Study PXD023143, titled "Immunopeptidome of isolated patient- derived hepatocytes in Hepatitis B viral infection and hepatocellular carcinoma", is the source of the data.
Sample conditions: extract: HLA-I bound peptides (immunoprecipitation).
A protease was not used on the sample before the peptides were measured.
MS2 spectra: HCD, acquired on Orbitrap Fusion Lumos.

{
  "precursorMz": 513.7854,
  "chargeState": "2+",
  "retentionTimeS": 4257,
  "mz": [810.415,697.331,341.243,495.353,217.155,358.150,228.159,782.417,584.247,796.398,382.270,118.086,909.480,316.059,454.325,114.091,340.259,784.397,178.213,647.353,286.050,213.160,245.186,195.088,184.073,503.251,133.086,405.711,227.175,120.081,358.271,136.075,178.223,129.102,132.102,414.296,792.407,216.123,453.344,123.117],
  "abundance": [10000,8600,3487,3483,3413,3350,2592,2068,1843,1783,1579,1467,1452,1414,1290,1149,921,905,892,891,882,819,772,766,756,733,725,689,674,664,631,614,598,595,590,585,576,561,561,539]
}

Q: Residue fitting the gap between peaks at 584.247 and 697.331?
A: The interval measures 113.084 and matches leucine or isoleucine (L/I), residue mass 113.084.

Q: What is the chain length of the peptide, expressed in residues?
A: 9 residues in total.

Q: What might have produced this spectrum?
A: GHYPEILVV
Reliability: secure

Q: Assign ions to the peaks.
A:
mz,ion
118.086,y1
217.155,y2
195.088,b2
358.150,b3
584.247,b5
697.331,b6
810.415,b7
405.711,b7 2+
909.480,b8
792.407,b7-H2O
782.417,a7
213.160,int LV
227.175,int IL
503.251,int YPEI
136.075,Y immonium

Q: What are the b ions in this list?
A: b2, b3, b5, b6, b7 and b8.

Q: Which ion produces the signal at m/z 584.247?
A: The ion at m/z 584.247 is b5, corresponding to the first 5 residues (GHYPE), charge 1+.

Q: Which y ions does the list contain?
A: y1 and y2.